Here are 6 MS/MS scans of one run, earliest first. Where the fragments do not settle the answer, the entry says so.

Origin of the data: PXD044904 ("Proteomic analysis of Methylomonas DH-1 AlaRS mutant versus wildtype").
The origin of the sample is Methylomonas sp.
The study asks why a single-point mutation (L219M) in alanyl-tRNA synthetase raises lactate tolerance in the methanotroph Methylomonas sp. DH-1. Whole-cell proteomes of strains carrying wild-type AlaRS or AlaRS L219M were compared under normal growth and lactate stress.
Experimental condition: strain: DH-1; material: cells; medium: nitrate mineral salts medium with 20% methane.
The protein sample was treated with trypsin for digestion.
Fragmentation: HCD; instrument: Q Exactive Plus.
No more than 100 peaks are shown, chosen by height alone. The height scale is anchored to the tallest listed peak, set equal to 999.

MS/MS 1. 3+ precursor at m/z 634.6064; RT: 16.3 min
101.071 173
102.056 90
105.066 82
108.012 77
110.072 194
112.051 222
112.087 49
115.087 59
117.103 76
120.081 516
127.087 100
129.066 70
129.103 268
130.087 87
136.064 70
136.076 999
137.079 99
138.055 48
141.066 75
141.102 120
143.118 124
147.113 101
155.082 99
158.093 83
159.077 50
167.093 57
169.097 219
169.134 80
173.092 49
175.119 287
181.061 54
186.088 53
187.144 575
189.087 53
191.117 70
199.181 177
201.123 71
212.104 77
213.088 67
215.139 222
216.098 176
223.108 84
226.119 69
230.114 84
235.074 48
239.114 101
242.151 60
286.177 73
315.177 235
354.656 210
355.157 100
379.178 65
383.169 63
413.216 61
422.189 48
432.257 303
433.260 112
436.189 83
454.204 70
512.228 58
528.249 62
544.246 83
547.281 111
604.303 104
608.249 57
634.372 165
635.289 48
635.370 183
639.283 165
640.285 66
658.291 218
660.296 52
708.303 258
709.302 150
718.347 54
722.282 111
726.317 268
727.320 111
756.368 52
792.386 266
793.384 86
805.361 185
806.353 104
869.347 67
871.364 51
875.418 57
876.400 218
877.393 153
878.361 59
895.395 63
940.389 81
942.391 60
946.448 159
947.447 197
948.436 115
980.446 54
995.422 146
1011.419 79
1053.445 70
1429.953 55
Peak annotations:
imm(Q) 101.071
imm(H) 110.072
imm(R-NH3) 112.087
imm(F) 120.081
imm(Y) 136.076
imm(Y) isotope 137.079
y1-NH3 158.093
y1 175.119
internal GSA 216.098
b2 239.114
y3-CH4SO 315.177
b8-H2O++ 354.656
b8-H2O++ isotope 355.157
y3 379.178
b4 383.169
b5-H2O 436.189
b5 454.204
y5-CH4SO 544.246
y5 608.249
b7 639.283
b7 isotope 640.285
y6-CH4SO 658.291
b8-H2O 708.303
b8-H2O isotope 709.302
y6 722.282
b8 726.317
b8 isotope 727.320
y7-CH4SO 805.361
y7 869.347
b9-H2O 871.364
y8-CH4SO 876.400
y8 940.389
b10-H2O 942.391
y9 1011.419
Interpretation: THGSAGQSYAAFNNDGM[Oxidation]R selected as M+2
Confidence in the match: confident, 99%
Chemical formula: C77H114N26O29S

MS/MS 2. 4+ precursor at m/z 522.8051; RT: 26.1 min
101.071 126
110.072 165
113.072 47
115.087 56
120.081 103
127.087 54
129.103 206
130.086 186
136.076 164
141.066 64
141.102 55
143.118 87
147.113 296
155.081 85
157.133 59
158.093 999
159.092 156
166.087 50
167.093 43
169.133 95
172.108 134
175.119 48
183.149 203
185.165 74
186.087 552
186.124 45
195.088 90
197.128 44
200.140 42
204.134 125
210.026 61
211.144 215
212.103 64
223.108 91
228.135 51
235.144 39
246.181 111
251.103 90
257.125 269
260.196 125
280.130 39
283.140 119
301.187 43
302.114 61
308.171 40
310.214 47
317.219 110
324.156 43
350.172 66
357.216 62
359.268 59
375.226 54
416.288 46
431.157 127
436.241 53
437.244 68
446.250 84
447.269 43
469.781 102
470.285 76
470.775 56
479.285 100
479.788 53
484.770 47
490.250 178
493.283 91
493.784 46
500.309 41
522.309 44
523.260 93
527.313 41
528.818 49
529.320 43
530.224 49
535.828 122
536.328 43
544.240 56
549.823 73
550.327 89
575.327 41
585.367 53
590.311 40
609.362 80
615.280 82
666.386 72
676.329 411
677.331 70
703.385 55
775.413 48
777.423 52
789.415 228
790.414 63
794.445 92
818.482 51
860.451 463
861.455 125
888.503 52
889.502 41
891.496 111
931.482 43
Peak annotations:
imm(Q) 101.071
imm(H) 110.072
y1-H2O 129.103
y1-NH3 130.086
imm(Y) 136.076
y1 147.113
a2 183.149
b2 211.144
y2 260.196
internal PGQ 283.140
b3 310.214
internal SYV 350.172
y3 359.268
b7-NH3++ 436.241
y8-H2O++ 437.244
y8++ 446.250
b4 447.269
b8-NH3++ 484.770
b8++ 493.283
b8++ isotope 493.784
b9++ 549.823
b9++ isotope 550.327
b5 575.327
y5 609.362
b6 703.385
y7-NH3 777.423
y7 794.445
b7 888.503
b7 isotope 889.502
y8 891.496
Interpretation: LPVHQQK[Carbamidomethyl]PLVPGQSYVLK
Confidence in the match: probable, 85%
Chemical formula: C97H158N26O25
Precursor mass error: +1.0 ppm

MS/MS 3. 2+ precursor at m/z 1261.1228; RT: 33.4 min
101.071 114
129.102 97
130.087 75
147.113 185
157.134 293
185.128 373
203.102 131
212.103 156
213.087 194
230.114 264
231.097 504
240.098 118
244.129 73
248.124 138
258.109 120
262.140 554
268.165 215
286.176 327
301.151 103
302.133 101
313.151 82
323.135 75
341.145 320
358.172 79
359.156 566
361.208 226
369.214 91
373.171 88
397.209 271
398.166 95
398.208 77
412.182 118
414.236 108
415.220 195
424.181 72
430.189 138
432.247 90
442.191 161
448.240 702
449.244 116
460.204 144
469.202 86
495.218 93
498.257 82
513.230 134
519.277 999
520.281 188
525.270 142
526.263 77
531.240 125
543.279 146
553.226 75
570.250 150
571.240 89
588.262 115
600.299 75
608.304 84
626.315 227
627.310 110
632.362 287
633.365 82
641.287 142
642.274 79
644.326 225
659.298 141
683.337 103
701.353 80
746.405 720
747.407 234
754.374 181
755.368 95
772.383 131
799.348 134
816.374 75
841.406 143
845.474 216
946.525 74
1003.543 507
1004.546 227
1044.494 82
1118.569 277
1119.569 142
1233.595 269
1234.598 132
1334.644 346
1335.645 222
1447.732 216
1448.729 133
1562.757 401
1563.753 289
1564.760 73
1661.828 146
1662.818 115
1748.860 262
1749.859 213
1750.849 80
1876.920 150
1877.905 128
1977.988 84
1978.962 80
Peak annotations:
imm(Q) 101.071
y1-H2O 129.102
y1-NH3 130.087
y1 147.113
a2 157.134
b2 185.128
internal TE-CO 203.102
internal QT-H2O 212.103
internal TE-H2O 213.087
internal QT 230.114
internal TE 231.097
internal EQ-H2O 240.098
y2-H2O 244.129
internal EQ 258.109
y2 262.140
b3-H2O 268.165
b3 286.176
internal SVD 302.133
internal TEQ-H2O 341.145
internal QTGA 358.172
internal TEQ 359.156
y3 361.208
internal ASVD 373.171
b4-H2O 397.209
b4-H2O isotope 398.208
b4 415.220
y4 448.240
y4 isotope 449.244
internal TEQT 460.204
y5 519.277
y5 isotope 520.281
b5-H2O 525.270
b5 543.279
b6-H2O 626.315
y6 632.362
y6 isotope 633.365
b6 644.326
b7-H2O 683.337
b7 701.353
y7 746.405
y7 isotope 747.407
b8-H2O 754.374
b8 772.383
b9-H2O 841.406
y8 845.474
y9 946.525
y10 1003.543
y10 isotope 1004.546
y11 1118.569
y11 isotope 1119.569
y12 1233.595
y12 isotope 1234.598
y13 1334.644
y13 isotope 1335.645
y14 1447.732
y14 isotope 1448.729
y15 1562.757
y15 isotope 1563.753
y15 2nd isotope 1564.760
y16 1661.828
y16 isotope 1662.818
y17 1748.860
y17 isotope 1749.859
y17 2nd isotope 1750.849
y19 1876.920
Interpretation: AITEQTGASVDLTDDGTVNIASVDK selected as M+1
Confidence in the match: confident, 99%
Chemical formula: C104H174N28O44

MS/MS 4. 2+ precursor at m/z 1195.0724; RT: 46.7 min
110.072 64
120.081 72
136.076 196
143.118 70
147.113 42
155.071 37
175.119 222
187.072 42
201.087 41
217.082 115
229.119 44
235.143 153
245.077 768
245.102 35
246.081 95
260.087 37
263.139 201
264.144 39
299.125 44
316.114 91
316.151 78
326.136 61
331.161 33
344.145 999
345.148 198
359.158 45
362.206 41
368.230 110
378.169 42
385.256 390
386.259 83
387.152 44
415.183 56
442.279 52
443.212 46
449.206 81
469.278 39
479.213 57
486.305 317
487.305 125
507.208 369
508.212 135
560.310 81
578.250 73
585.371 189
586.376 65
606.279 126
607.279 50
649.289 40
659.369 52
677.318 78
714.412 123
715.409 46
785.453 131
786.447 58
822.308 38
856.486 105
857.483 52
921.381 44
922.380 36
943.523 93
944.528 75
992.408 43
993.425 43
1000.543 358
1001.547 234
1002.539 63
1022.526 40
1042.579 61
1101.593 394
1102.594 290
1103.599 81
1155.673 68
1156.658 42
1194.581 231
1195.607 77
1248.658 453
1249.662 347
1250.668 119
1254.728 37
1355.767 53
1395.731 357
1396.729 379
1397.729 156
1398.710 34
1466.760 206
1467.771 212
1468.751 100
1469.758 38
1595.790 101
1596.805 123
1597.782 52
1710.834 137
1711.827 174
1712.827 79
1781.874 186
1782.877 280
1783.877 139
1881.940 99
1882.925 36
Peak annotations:
imm(F) 120.081
imm(Y) 136.076
y1 175.119
internal AD 187.072
internal EA 201.087
a2 217.082
internal EV 229.119
internal VY-CO 235.143
b2 245.077
b2 isotope 246.081
internal VY 263.139
internal VY isotope 264.144
internal ADE 316.114
a3 316.151
b3-H2O 326.136
b3 344.145
b3 isotope 345.148
internal SAAE 359.158
internal VYV 362.206
y3-NH3 368.230
y3 385.256
y3 isotope 386.259
internal ADEA 387.152
internal VADE 415.183
internal YVAD 449.206
y4-NH3 469.278
a4 479.213
y4 486.305
y4 isotope 487.305
b4 507.208
b4 isotope 508.212
y5 585.371
y5 isotope 586.376
b5 606.279
b5 isotope 607.279
b6 677.318
y6 714.412
y6 isotope 715.409
y7 785.453
y8 856.486
y8 isotope 857.483
b8 921.381
b8 isotope 922.380
y9 943.523
y9 isotope 944.528
b9 992.408
y10 1000.543
y10 isotope 1001.547
y11 1101.593
y11 isotope 1102.594
y11 2nd isotope 1103.599
y12 1248.658
y12 isotope 1249.662
y12 2nd isotope 1250.668
y13 1395.731
y13 isotope 1396.729
y13 2nd isotope 1397.729
y14 1466.760
y14 isotope 1467.771
y15 1595.790
y15 isotope 1596.805
y16 1710.834
y16 isotope 1711.827
y16 2nd isotope 1712.827
y17 1781.874
y17 isotope 1782.877
y17 2nd isotope 1783.877
Interpretation: DEVYVADEAFFTGSAAEVTPIR selected as M+2
Confidence in the match: confident, 99%
Chemical formula: C107H159N25O37

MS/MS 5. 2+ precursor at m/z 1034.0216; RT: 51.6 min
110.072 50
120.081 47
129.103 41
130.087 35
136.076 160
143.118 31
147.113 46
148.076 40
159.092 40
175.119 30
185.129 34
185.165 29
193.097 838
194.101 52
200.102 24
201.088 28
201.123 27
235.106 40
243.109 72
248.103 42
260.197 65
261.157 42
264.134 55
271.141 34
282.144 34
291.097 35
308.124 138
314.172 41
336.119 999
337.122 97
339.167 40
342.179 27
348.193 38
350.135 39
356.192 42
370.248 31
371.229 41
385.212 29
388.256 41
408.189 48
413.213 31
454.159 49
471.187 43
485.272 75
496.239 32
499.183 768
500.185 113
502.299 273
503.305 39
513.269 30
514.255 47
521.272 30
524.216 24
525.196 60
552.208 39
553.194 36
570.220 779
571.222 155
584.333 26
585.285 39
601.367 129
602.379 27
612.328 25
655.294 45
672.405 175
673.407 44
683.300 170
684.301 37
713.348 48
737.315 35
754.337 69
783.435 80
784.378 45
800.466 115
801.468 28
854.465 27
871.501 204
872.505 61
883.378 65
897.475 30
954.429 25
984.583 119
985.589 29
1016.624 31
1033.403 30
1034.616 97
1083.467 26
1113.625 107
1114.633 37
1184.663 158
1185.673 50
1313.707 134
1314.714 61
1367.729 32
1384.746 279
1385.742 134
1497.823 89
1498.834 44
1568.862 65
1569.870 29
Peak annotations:
y1-H2O 129.103
y1-NH3 130.087
imm(Y) 136.076
y1 147.113
internal AI 185.129
a1 193.097
a1 isotope 194.101
internal AQ 200.102
internal AE 201.088
internal YA 235.106
internal NQ 243.109
y2 260.197
internal AQA 271.141
a2 308.124
internal IAE 314.172
b2 336.119
b2 isotope 337.122
internal VNQ 342.179
internal YAI 348.193
internal DYA 350.135
internal NQL 356.192
y3-H2O 370.248
y3-NH3 371.229
y3 388.256
internal QAVN 413.213
a3 471.187
y4-NH3 485.272
b3 499.183
b3 isotope 500.185
y4 502.299
y4 isotope 503.305
b4-H2O 552.208
b4 570.220
b4 isotope 571.222
y5 601.367
y6 672.405
y6 isotope 673.407
b5 683.300
b5 isotope 684.301
b6 754.337
y7-NH3 783.435
y7 800.466
y7 isotope 801.468
y8 871.501
y8 isotope 872.505
b7 883.378
b8 954.429
y9 984.583
y9 isotope 985.589
b9 1083.467
y10 1113.625
y10 isotope 1114.633
y11 1184.663
y11 isotope 1185.673
y12 1313.707
y12 isotope 1314.714
y13-NH3 1367.729
y13 1384.746
y13 isotope 1385.742
y14 1497.823
y14 isotope 1498.834
y15 1568.862
y15 isotope 1569.870
Interpretation: [Carbamidomethyl]-YDYAIAEAELAQAVNQLK
Confidence in the match: likely, 70%

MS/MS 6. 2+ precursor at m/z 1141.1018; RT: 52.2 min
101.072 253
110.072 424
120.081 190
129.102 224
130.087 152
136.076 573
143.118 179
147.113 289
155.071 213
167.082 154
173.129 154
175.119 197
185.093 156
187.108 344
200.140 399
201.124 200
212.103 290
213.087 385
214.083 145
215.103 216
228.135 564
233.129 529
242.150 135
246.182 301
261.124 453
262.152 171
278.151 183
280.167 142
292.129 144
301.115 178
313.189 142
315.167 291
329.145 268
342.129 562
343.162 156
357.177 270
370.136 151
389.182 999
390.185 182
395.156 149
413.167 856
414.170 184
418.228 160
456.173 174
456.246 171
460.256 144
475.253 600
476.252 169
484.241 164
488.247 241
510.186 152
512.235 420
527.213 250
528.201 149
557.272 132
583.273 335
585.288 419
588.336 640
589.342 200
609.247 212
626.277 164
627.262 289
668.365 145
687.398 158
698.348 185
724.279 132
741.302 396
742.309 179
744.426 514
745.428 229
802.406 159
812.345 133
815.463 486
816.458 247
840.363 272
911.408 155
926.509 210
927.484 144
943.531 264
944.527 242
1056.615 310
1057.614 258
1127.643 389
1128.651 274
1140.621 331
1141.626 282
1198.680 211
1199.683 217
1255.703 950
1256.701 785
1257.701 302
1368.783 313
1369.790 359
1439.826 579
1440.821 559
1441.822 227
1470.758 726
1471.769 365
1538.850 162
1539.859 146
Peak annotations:
imm(Q) 101.072
y1-H2O 129.102
y1-NH3 130.087
y1 147.113
a2 187.108
b2 215.103
internal AGV 228.135
internal AVA 242.150
y2 246.182
internal AIQ 313.189
b3 329.145
internal PDE 342.129
internal LGGD 343.162
internal PDEA 413.167
internal PDEA isotope 414.170
y4 418.228
internal NPDE 456.173
y5 475.253
y5 isotope 476.252
internal PDEAV 512.235
internal PDEAVA 583.273
y6 588.336
y6 isotope 589.342
y7 687.398
b7-NH3 724.279
b7 741.302
b7 isotope 742.309
y8 744.426
y8 isotope 745.428
y9 815.463
b8 840.363
b9 911.408
y10-NH3 926.509
y10 943.531
y10 isotope 944.527
y11 1056.615
y11 isotope 1057.614
y12 1127.643
y12 isotope 1128.651
y13 1198.680
y13 isotope 1199.683
y14 1255.703
y14 isotope 1256.701
y14 2nd isotope 1257.701
y15 1368.783
y15 isotope 1369.790
y16 1439.826
y16 isotope 1440.821
y16 2nd isotope 1441.822
Interpretation: DVNPDEAVALGAAIQAGVLGGDVK selected as M+2
Confidence in the match: confident, 99%
Chemical formula: C98H163N27O35